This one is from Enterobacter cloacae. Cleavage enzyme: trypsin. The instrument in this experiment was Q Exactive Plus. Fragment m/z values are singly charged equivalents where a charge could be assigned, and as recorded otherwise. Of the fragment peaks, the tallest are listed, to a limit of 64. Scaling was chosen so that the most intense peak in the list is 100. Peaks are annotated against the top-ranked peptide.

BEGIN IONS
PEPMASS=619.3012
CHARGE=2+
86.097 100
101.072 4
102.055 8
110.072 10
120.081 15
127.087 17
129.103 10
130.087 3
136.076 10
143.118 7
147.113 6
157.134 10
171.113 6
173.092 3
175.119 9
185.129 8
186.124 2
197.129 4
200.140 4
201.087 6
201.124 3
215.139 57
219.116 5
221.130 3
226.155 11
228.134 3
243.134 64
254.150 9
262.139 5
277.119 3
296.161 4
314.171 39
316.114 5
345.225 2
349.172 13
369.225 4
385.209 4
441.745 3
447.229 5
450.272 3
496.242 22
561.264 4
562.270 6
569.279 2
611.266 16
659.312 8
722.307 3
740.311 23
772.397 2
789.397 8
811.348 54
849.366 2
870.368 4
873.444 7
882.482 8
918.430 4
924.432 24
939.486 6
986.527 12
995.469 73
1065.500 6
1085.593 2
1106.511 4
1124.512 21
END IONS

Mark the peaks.
86.097 L/I immonium, 102.055 E immonium, 120.081 F immonium, 129.103 y1-18, 130.087 y1-17, 147.113 y1, 157.134 int(AL-28), 173.092 int(EA-28), 185.129 int(AL), 201.087 int(EA), 215.139 a2, 243.134 b2, 262.139 y2, 296.161 b3-18, 314.171 b3, 316.114 int(AED), 349.172 y3, 385.209 int(EALA), 496.242 y4, 611.266 y5, 722.307 y6-18, 740.311 y6, 811.348 y7, 924.432 y8, 995.469 y9, 1106.511 y10-18, 1124.512 y10

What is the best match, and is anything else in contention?
1. IEALAEDFSDK (0.99)

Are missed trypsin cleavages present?
None present.

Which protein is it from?
Glutamine--fructose-6-phosphate aminotransferase [isomerizing] (glmS, A0A330GIN1), residues 455 to 465; it is shared, with other genes numbering 1.

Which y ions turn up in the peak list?
y1, y2, y3, y4, y5, y6, y7, y8, y9 and y10.